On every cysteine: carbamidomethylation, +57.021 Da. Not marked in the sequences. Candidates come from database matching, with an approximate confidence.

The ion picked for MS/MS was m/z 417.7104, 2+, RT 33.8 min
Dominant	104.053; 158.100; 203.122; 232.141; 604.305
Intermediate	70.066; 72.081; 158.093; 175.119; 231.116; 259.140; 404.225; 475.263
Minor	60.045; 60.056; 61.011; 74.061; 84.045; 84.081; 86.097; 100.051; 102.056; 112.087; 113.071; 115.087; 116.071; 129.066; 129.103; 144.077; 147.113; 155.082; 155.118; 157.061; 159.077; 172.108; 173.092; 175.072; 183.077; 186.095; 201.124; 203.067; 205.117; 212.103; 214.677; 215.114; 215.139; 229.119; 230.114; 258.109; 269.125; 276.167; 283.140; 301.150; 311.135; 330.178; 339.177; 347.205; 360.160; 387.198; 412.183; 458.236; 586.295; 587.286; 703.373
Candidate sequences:
1. MVEAGATR (confident)
Chemical formula: C33H59N11O12S | Matched intensity: 67% | Residues whose order the peaks leave open: none
Fragment annotation: [(203.122, "a2"), (104.053, "immonium M"), (604.305, "y6"), (175.119, "y1"), (475.263, "y5"), (404.225, "y4"), (231.116, "b2"), (72.081, "immonium V"), (158.093, "y1-NH3"), (259.140, "y2-NH3"), (586.295, "y6-H2O"), (703.373, "y7"), (155.082, "internal AT-H2O"), (201.124, "internal VE-CO"), (276.167, "y2"), (229.119, "internal VE"), (173.092, "internal AT"), (112.087, "immonium R-NH3"), (387.198, "y4-NH3"), (74.061, "immonium T"), (212.103, "internal GAT-H2O"), (347.205, "y3"), (360.160, "b3"), (102.056, "immonium E"), (301.150, "internal AGAT"), (258.109, "internal EAG"), (458.236, "y5-NH3"), (84.045, "immonium E-H2O"), (129.066, "internal AG"), (330.178, "y3-NH3"), (230.114, "internal GAT")]

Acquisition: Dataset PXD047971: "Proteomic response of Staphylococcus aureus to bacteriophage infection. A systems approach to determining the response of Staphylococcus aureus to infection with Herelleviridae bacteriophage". The sample material stems from Staphylococcus aureus. Recorded for this sample: strain: SA191REV (sequence type 239); material: cells; medium: LB. The digestion used trypsin. Acquired on Q Exactive HF.